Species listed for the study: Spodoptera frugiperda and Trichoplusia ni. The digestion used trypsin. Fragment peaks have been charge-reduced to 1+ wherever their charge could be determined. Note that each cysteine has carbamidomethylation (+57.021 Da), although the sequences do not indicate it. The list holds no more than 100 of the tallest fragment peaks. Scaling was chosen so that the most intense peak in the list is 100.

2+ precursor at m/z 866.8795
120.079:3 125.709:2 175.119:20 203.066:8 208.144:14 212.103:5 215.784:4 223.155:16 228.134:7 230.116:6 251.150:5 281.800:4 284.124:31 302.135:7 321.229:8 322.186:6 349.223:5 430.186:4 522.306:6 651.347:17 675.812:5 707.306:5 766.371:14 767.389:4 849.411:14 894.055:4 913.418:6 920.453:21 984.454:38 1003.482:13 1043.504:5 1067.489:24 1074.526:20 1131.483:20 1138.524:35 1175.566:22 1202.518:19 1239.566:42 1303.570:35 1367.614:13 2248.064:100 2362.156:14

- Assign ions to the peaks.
  y1 +R at 175.119, y2 +F at 322.186, y4 +SL at 522.306, y5 +E at 651.347, y6 +D at 766.371, y7 +M(ox) at 913.418, y8 +A at 984.454, y9 +M(ox) at 1131.483, y10 +A at 1202.518, y11 +T at 1303.570, b2 +DS at 203.066, b3 +V at 302.135, y7-64 at 849.411, y8-64 at 920.453, y9-64 at 1067.489, y10-64 at 1138.524, y11-64 at 1239.566, y12-18^2 at 707.306, b3-18 at 284.124, immonium F at 120.079

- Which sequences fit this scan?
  {"DSVQTAM(ox)AM(ox)DESLFR": 0.99}

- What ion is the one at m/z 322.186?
  m/z 322.186 is identified as y2, representing the last 2 residues (FR), charge 1+.

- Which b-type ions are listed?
  b2 and b3.

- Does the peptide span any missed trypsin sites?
  None were missed.